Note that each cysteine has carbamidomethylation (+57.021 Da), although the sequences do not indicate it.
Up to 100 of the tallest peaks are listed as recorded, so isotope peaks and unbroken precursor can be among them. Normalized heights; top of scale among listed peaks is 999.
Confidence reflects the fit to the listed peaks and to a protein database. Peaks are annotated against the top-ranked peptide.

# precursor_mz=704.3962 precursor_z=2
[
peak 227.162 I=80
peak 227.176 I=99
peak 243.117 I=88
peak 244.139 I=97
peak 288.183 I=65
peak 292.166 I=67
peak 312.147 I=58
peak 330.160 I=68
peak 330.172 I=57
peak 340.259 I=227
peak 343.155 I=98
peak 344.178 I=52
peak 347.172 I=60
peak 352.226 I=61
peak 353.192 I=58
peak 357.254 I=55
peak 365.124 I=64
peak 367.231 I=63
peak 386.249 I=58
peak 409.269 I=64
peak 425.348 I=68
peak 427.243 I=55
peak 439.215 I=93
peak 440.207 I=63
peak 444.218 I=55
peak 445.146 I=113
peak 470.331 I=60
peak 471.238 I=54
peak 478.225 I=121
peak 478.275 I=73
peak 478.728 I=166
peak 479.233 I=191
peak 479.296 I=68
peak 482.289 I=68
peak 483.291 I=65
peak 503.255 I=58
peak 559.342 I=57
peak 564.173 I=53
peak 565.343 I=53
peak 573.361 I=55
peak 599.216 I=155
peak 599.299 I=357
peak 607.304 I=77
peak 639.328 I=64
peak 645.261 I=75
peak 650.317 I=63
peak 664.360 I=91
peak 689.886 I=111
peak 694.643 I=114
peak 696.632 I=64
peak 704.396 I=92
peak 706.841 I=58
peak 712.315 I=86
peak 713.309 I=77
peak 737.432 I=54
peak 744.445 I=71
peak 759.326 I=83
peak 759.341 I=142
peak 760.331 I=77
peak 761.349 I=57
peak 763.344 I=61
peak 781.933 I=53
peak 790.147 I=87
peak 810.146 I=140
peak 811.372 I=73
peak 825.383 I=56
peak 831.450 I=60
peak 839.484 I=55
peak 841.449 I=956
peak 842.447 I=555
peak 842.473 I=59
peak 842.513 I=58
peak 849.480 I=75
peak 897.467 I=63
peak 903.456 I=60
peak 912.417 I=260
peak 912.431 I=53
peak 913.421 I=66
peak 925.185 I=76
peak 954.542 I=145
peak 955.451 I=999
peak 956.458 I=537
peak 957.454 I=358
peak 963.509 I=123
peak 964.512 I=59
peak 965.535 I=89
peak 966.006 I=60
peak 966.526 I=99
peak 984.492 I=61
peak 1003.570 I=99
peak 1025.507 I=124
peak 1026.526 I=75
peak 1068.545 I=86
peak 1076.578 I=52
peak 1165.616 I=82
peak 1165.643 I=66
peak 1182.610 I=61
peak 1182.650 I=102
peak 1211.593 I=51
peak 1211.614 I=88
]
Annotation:
| m/z | ion |
|---|---|
| 599.299 | y5 |
| 759.341 | y6 |
| 955.451 | y8 |
| 478.225 | y8^2 |
| 1068.545 | y9 |
| 227.176 | b2 |
| 340.259 | b3 |
| 704.396 | prec^2 |
| 956.458 | y8 isotope |
| 957.454 | y8 2nd isotope |
Potential peptides:
  ILLLPVCPPEEK (65%)
  something else (35%)
Observed mass: 1406.778 Da

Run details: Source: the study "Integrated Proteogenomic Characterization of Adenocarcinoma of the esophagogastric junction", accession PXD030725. The sample derives from Homo sapiens. The digesting enzyme was trypsin. What were the spectra measured on? autoflex.